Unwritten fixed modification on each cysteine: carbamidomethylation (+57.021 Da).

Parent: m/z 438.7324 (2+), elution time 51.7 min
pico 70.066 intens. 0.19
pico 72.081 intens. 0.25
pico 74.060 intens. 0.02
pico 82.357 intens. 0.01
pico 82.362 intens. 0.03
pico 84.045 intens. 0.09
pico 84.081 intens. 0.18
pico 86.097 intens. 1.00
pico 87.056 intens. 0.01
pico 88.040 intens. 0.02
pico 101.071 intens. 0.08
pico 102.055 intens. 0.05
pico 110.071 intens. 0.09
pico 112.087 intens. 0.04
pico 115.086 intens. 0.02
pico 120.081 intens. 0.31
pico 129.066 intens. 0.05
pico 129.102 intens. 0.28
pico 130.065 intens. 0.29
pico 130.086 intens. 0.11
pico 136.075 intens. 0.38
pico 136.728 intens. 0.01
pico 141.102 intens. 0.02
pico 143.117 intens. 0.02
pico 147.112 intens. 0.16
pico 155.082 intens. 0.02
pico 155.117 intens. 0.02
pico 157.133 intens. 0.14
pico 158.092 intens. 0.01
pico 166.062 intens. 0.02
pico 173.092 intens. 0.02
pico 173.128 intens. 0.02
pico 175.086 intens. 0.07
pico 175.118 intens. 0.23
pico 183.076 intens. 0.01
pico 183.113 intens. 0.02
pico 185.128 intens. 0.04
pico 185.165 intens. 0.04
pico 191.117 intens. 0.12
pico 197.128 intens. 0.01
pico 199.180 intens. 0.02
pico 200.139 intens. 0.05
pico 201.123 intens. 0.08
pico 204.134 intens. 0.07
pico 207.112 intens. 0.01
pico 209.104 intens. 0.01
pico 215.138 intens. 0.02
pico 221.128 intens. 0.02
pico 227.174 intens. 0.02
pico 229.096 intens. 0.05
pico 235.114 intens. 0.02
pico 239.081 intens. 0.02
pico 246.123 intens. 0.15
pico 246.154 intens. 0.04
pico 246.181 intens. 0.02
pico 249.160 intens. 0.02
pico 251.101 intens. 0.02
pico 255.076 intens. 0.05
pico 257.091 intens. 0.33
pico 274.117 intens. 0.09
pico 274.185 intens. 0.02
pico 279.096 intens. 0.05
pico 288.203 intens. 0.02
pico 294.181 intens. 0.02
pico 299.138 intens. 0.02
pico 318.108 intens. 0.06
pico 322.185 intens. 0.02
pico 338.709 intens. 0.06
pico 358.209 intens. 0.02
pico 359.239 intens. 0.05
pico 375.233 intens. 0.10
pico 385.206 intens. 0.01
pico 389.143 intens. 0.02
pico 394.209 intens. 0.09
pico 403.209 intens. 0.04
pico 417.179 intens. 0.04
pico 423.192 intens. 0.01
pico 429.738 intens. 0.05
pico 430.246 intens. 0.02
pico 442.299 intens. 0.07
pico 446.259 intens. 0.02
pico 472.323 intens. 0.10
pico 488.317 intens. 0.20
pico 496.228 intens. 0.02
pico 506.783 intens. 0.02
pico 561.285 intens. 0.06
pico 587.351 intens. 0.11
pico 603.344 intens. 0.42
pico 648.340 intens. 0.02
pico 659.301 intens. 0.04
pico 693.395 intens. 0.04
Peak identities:
86.097  imm(L/I)
603.344  y5
72.081  imm(V)
175.118  y1
488.317  y4
246.123  a2
375.233  y3
274.117  b2
394.209  y6-H2O²⁺
403.209  y6²⁺
112.087  imm(R-NH3)
358.209  y3-NH3
88.040  imm(D)
74.060  imm(T)
389.143  b3
274.185  y2
158.092  y1-NH3
Proposed peptide: AW(ox)DITVR, probability 0.90
Modified residues: oxidation on W2 | Molecular formula: C39H61N11O12 | Intensity explained: 37% | Neutral mass: 875.450 Da | Stretches of unproven order: none

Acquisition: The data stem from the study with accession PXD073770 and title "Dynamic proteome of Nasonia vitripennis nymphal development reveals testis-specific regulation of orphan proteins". Derived from Nasonia vitripennis. Enzymatic digestion was performed using trypsin. Spectra were acquired on Q Exactive HF.